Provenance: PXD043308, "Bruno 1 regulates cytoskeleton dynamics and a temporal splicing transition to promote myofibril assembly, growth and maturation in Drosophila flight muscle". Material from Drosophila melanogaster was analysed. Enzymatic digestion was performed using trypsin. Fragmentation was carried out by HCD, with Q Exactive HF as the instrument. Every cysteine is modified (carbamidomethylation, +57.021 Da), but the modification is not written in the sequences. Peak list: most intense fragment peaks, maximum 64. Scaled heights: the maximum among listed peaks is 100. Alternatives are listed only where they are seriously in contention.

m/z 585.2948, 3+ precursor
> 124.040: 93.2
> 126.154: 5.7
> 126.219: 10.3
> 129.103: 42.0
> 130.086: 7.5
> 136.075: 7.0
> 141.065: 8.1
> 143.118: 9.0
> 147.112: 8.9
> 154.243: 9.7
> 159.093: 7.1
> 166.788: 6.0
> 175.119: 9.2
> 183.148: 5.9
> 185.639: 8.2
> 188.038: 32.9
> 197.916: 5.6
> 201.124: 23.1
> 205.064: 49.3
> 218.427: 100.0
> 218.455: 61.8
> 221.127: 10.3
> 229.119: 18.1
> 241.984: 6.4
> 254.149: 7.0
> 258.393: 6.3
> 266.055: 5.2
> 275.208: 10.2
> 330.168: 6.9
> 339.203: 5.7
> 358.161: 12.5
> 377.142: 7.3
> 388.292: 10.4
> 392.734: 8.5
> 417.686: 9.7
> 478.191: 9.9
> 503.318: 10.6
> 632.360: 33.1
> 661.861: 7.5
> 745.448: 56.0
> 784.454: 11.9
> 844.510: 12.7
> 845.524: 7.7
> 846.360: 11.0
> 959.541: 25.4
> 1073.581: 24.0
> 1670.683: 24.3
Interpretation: GM[Oxidation]VETFNDVLEDIKK
Estimated confidence: 0.99
PTMs: oxidation on M2; Elemental formula: C76H124N18O27S; Theoretical neutral mass: 1752.8604 Da; Share of listed intensity explained: 40%; Cleavages seen: 10 of 14; Taxon: Drosophila melanogaster; Neutral mass: 1752.863 Da; Residues whose order the peaks leave open: G1-M2, V3-F6
Fragment assignments:
745.448	y6
205.064	b2
129.103	y1-H2O
632.360	y5
959.541	y8
1073.581	y9
844.510	y7
358.161	int LED
846.360	b8-CH4SO
503.318	y4
388.292	y3
275.208	y2
478.191	int TFND
147.112	y1
141.065	b2-CH4SO
130.086	y1-NH3
377.142	int FND
330.168	int VET